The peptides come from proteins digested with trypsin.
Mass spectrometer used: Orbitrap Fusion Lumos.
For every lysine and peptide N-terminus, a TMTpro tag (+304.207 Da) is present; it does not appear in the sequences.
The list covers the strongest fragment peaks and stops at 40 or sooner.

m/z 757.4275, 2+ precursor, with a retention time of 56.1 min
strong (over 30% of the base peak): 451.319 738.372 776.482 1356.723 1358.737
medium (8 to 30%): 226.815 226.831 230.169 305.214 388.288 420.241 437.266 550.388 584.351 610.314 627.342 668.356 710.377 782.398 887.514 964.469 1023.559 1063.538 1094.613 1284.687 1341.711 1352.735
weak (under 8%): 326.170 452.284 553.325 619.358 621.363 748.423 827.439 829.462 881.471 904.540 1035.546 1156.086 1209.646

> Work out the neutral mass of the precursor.
From (m/z − 1.00728) × 2 we get 1512.840 Da.

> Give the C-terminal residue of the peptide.
The residue is lysine (K).

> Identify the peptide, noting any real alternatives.
DW(+3.99)QPEVK (0.90)

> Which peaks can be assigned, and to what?
305.214 tag ion | 326.170 PEV internal | 420.241 b(1) | 451.319 y(1) | 550.388 y(2) | 610.314 b(2) | 710.377 a(3) | 738.372 b(3) | 748.423 prec-H2O++ | 776.482 y(4) | 887.514 y(5)-NH3 | 904.540 y(5) | 964.469 b(5) | 1035.546 a(6) | 1063.538 b(6) | 1094.613 y(6)

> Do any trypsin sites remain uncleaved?
Zero.

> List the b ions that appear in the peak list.
b1, b2, b3, b5 and b6.

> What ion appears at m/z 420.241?
What appears at m/z 420.241 is b(1), namely the first residue (D), charge 1+.